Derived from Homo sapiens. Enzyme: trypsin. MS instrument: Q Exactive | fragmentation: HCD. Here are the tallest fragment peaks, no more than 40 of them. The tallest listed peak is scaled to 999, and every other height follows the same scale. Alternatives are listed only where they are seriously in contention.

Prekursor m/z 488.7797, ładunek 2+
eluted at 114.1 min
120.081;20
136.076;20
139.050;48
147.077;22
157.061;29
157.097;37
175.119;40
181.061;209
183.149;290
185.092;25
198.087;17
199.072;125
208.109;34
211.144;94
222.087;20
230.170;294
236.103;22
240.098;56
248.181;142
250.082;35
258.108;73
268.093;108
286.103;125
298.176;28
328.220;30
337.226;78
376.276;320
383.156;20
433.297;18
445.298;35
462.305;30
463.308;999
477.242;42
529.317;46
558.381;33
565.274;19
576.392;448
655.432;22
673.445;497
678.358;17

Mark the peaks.
376.276 is y1 +K(tmt), 463.308 is y2 +S, 576.392 is y3 +L, 673.445 is y4 +P, 337.226 is y4++, 445.298 is y2-H2O, 558.381 is y3-H2O, 655.432 is y4-H2O, 328.220 is y4-H2O++, 199.072 is b2-H2O, 286.103 is b3-H2O, 383.156 is b4-H2O, 157.097 is SP-CO internal, 183.149 is PL-CO internal, 185.092 is SP internal, 211.144 is PL internal, 298.176 is SPL internal, 230.170 is whole tag

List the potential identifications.
(ac)-SSSPLSK(tmt)
Estimated probability: 0.95
Not ruled out: (ac)-SSSPISK(tmt) (confidence 0.05)
The I/L forms fit the peaks equally well.

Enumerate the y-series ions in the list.
y1, y2, y3 and y4.